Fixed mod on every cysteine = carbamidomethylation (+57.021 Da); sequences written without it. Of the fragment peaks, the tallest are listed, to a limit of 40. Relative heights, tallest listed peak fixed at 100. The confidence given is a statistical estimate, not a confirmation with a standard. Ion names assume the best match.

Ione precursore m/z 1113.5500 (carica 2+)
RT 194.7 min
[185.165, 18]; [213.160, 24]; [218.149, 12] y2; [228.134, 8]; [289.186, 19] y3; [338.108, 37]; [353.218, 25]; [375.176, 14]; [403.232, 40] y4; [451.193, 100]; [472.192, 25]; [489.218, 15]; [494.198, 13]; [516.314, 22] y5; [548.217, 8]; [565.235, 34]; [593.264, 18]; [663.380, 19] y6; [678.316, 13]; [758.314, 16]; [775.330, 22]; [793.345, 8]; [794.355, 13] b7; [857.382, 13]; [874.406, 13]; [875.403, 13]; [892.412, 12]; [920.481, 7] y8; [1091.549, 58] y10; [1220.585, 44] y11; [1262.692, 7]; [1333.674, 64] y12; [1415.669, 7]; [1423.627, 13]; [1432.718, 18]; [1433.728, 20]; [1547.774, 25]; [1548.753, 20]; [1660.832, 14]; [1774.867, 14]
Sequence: LGEHN(deam)IEVLEGNEQFINAAK - confident
PTMs: deamidation on N5
Formula: C97H152N26O34
Precursor error: -4.9 ppm
Matched intensity: 34%
Residues whose order the peaks leave open: L1-E7, G11-N12, E13-Q14, A19-K20

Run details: Source species: Homo sapiens. Digestion of the proteins employed trypsin. Precursors were fragmented using HCD.